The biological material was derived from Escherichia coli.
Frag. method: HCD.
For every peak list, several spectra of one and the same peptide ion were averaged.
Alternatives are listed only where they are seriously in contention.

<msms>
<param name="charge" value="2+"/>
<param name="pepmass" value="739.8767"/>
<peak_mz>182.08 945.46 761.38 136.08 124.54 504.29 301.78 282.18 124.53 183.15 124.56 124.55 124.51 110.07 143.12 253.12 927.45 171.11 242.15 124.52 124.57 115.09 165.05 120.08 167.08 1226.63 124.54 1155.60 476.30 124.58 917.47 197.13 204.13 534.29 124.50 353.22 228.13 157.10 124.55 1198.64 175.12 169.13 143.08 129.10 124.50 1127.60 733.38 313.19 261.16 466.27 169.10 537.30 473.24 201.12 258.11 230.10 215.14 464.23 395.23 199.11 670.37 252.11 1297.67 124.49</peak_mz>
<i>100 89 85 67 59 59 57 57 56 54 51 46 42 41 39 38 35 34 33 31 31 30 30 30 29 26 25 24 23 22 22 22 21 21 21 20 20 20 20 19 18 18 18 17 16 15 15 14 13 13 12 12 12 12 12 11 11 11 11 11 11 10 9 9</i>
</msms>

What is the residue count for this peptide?
Number of residues: 13.

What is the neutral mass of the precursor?
1477.739 Da, where the mass equals 2 times (m/z − 1.00728).

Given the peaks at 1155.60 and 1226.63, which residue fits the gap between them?
With a residue mass of 71.04, alanine (A) matches the gap of 71.03.

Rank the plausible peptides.
RFSLPC(cam)PSPLAAY, probability 0.99

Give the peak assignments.
182.08: y1
945.46: b8
761.38: b6
136.08: imm. Y
504.29: b4
282.18: PLA internal
253.12: y2
927.45: b8-H2O
120.08: imm. F
1226.63: b11
1155.60: b10
476.30: a4
917.47: a8
534.29: y5
353.22: PLAA internal
1198.64: a11
1127.60: a10
733.38: a6
466.27: PSPLA internal
537.30: PSPLAA internal
473.24: b8^2
464.23: b8-H2O^2
395.23: PSPL internal
1297.67: b12

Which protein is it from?
Anthranilate synthase component 1 (trpE, P00895), residues 269 to 281.

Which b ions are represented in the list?
b4, b6, b8, b10, b11 and b12.